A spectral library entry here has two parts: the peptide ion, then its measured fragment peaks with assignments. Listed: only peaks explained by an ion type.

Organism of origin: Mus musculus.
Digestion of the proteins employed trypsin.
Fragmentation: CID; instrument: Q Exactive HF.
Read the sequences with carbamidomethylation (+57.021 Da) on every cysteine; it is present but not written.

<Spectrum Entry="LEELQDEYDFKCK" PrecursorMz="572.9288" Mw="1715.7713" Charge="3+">
<peak_mz>215.138 243.134 244.093 290.117 307.142 355.126 357.174 373.135 486.220 664.293 673.305 711.326 728.346 971.420 989.433 1232.515 1410.630 1456.632 1474.646 1585.677 1603.692 1716.775</peak_mz>
<abundance>0.083 0.084 0.041 0.021 0.066 0.123 0.035 0.235 0.111 0.019 0.201 0.032 0.048 0.047 0.746 0.029 0.025 0.385 1.000 0.395 0.702 0.242</abundance>
<ion>"a2" "b2" "QD internal" "y2-NH3" "y2" "QDE-H2O internal" "LQD internal" "QDE internal" "y7-H2O²⁺" "y10-H2O²⁺" "y10²⁺" "b6-NH3" "b6" "y7-H2O" "y7" "y9" "b11" "y11-H2O" "y11" "y12-H2O" "y12" "precursor"</ion>
</Spectrum>
Probability: 0.90

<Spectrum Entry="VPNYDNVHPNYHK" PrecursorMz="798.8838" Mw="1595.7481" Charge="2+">
<peak_mz>284.173 311.169 447.238 561.283 589.273 658.332 686.280 703.301 740.353 795.388 802.372 894.460 911.438 939.429 1008.502 1123.538 1285.603 1313.591 1400.638 1480.683 1497.687 1596.759</peak_mz>
<abundance>0.019 0.018 0.033 0.014 0.022 0.147 0.017 0.024 0.013 0.076 0.032 0.021 0.020 0.092 0.053 0.024 0.038 0.017 0.058 0.070 0.264 1.000</abundance>
<ion>"y2" "b3" "y3" "y4" "b5" "y5" "b6-NH3" "b6" "y12-H2O²⁺" "y6" "b7" "y7" "a8" "b8" "y8" "y9" "a11" "b11" "y11" "y12-NH3" "y12" "precursor"</ion>
</Spectrum>
Probability: 0.99